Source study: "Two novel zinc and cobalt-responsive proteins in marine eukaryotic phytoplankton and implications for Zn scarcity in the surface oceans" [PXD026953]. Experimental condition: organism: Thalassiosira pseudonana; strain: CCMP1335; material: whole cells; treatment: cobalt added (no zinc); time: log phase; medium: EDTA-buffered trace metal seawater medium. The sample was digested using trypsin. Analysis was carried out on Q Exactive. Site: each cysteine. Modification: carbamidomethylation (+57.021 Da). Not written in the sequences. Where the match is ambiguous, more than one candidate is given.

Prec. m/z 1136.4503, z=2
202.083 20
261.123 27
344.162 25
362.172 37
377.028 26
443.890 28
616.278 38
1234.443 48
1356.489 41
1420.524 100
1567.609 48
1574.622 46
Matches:
* NSPYTAAFWTCSDCSETM(ox)K, probability 0.60
Peak identities: 1420.524 is y11, 1567.609 is y12, 1234.443 is y10, 1574.622 is y13-64, 616.278 is b6-18, 362.172 is int. PYT, 261.123 is int. PY, 344.162 is int. PYT-18, 202.083 is b2